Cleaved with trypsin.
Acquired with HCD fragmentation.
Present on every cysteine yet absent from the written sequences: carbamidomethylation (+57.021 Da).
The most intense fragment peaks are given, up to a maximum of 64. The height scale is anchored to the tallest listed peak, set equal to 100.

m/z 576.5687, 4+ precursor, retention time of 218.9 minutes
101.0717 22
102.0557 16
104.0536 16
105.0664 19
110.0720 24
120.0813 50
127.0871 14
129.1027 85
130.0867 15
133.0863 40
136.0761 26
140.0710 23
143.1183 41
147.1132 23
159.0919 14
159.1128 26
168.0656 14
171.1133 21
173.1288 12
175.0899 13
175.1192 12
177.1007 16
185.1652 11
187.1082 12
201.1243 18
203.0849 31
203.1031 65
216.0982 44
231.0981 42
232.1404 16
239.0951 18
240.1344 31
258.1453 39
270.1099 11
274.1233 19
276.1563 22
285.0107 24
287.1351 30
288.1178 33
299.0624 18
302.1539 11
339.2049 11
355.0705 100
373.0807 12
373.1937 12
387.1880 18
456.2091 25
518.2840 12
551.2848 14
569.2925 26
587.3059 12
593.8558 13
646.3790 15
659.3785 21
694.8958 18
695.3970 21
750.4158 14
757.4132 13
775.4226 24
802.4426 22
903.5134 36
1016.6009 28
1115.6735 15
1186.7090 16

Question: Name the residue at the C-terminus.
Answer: Lysine (K)

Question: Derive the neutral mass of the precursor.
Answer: 2302.246 Da, found by subtracting 1.00728 from the m/z and multiplying the difference by 4.

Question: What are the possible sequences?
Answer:
1. TEGLSVLSQAMAVIKEKIEEK, probability 99%

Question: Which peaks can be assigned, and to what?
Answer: 147.1132 is y1; 276.1563 is y2; 203.1031 is y3++; 518.2840 is y4; 646.3790 is y5; 775.4226 is y6; 903.5134 is y7; 1016.6009 is y8; 1115.6735 is y9; 1186.7090 is y10; 593.8558 is y10++; 659.3785 is y11++; 694.8958 is y12++; 802.4426 is y14++; 231.0981 is b2; 288.1178 is b3; 587.3059 is b6; 129.1027 is y1-H2O; 130.0867 is y1-NH3; 258.1453 is y2-H2O; 387.1880 is y3-H2O; 757.4132 is y6-H2O; 750.4158 is y13-NH3++; 270.1099 is b3-H2O; 569.2925 is b6-H2O; 274.1233 is internal-AMA; 287.1351 is internal-SQA; 302.1539 is internal-MAV; 373.1937 is internal-AMAV; 101.0717 is imm Q; 102.0557 is imm E; 104.0536 is imm M; 695.3970 is y12++ iso1

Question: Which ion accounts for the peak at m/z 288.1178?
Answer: The peak at m/z 288.1178 comes from b3, that is, the first 3 residues (TEG), charge 1+.